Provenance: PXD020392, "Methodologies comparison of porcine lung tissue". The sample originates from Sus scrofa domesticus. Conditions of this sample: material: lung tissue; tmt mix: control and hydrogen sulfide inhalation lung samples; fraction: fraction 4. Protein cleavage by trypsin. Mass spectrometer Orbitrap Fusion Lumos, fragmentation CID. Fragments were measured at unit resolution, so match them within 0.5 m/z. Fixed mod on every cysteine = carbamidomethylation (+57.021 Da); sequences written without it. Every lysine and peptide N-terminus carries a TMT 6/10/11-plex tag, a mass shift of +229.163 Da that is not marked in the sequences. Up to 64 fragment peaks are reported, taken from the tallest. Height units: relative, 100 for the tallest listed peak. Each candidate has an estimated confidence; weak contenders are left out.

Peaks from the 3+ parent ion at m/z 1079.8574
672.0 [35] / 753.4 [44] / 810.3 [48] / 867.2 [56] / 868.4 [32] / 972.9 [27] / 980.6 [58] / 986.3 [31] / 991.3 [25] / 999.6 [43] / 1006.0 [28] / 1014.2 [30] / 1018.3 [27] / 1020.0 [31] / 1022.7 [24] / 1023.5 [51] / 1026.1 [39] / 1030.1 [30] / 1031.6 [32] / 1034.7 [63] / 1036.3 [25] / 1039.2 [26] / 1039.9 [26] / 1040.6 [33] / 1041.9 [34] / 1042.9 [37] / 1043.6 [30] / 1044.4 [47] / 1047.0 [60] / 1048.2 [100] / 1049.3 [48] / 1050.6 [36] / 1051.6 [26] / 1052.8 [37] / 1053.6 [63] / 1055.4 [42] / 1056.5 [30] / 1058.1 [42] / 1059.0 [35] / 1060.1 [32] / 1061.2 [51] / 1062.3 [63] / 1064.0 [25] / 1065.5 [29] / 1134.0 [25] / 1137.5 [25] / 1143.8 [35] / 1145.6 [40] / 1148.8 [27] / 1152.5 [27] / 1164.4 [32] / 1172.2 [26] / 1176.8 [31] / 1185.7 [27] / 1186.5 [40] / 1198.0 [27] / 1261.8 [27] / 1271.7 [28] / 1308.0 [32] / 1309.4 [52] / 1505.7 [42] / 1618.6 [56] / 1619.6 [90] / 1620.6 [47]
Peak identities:
y7 867.2
y9 +GV 1023.5
y15 1619.6
y15++ 810.3
y19++ 1048.2
b7 1014.2
b9 +QE 1271.7
b11 +AY 1505.7
b12 +L 1618.6
b16++ 1044.4
b20++ 1186.5
y19-NH3++ or y19-H2O++ 1039.9
y15 iso1 1620.6
Assignment: DVDVQIDQEAYLPEEIAGGVEIYN(deam)GDR - 0.65
Measured neutral mass: 3236.550 Da